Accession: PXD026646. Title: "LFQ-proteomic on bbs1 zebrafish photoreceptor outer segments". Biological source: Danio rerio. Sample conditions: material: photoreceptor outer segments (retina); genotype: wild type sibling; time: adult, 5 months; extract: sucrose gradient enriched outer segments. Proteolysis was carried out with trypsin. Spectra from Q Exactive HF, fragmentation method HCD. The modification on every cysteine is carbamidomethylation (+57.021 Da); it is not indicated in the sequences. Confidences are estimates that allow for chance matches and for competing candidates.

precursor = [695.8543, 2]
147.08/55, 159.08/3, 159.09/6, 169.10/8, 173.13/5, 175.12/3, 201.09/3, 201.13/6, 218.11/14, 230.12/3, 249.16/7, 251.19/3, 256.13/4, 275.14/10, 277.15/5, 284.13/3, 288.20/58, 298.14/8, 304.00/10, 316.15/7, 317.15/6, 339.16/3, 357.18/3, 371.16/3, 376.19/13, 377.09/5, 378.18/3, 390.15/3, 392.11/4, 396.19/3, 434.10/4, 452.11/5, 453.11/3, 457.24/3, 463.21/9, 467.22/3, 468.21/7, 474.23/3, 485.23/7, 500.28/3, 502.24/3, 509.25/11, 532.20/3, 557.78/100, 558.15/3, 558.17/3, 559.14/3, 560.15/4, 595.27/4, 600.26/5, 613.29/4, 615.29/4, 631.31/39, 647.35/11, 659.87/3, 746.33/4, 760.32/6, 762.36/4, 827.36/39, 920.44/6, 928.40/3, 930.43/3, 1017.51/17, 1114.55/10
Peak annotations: 175.12 is y1, 249.16 is a2, 256.13 is internal PSA, 277.15 is b2, 288.20 is y2, 371.16 is internal PSAD, 468.21 is internal PPSAD, 500.28 is y4, 509.25 is y9++, 557.78 is y10++, 647.35 is y5, 920.44 is y8, 1017.51 is y9, 1114.55 is y10
What it could be:
* LYPPSADFPDLR - 0.99
Chemical formula: C65H95N15O19 | Calculated mass: 1389.6929 Da | Precursor mass error: +0.8 ppm | Explained intensity: 41% | Backbone bonds with an ion: 7 of 11 | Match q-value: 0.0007 | Residues the ladder does not order: L1-Y2, S5-D7, P9-D10